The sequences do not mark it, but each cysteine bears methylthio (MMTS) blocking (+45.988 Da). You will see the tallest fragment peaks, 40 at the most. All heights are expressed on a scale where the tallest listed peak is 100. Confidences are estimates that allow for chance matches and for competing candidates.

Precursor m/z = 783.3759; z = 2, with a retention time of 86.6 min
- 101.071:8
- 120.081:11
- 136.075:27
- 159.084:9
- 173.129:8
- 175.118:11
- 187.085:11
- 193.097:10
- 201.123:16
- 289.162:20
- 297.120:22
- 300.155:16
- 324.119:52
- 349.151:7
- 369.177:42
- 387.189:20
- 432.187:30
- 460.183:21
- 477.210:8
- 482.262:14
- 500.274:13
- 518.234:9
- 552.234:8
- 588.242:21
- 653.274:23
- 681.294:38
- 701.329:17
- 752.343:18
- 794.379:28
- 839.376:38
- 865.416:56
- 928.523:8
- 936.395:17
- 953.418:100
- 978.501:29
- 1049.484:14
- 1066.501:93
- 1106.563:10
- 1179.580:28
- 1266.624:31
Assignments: [(175.118, "y1"), (289.162, "y2"), (518.234, "y4"), (681.294, "y5"), (794.379, "y6"), (865.416, "y7"), (978.501, "y8"), (1106.563, "y9"), (297.120, "b3"), (460.183, "b4"), (588.242, "b5"), (701.329, "b6"), (432.187, "a4"), (349.151, "internal QGY"), (477.210, "internal QGYQ"), (101.071, "immonium Q"), (136.075, "immonium Y")]
Likeliest peptide: [Gln->pyro-Glu]-QQGYQIAIYNDNR
ID confidence: fairly confident
Other possibilities: -
Mods: cyclisation to pyroglutamate on the N-terminus; Error: +6.5 ppm; Explained intensity: 38%; Backbone bonds with an ion: 9 of 12; Protein: Vitellogenin (EOD39_12989, A0A662YPP2); Protein positions: 1180-1192; Observed mass: 1564.737 Da
Probable co-eluting peptide: ADLSLLNSVTLDCR (2+, m/z 783.39): b3 300.155, b4 387.189, b5 500.274, y5 653.274, y6 752.343, y7 839.376, y8 953.418, y9 1066.501, y10 1179.580, y11 1266.624

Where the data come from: Species of origin: Acipenser baerii. The proteins were cleaved with trypsin. Recorded on Orbitrap Exploris 480.